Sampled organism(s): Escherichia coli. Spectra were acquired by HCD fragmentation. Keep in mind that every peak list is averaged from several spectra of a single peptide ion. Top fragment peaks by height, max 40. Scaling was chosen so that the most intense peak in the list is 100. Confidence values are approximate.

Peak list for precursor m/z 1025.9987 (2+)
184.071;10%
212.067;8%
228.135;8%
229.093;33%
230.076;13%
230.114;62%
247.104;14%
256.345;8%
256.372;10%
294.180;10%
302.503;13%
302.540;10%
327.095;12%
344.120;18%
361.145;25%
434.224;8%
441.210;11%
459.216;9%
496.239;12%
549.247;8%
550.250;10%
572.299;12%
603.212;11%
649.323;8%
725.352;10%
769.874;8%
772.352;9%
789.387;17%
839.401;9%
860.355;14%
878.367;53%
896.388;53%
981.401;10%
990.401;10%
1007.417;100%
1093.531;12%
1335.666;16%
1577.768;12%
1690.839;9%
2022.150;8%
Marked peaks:
y2-18: 229.093
y2-17: 230.076
b2: 230.114
y2: 247.104
y3-17: 344.120
y3: 361.145
b4-18: 441.210
b4: 459.216
b5: 572.299
b12^2+: 725.352
b13^2+: 789.387
b9: 1093.531
b11: 1335.666
b13: 1577.768
b14: 1690.839
Candidates:
#1 TQTQLQQQHLENQINNN (99%)
Chemical formula: C83H135N29O32 | Matched intensity: 39% | Taxon: Escherichia coli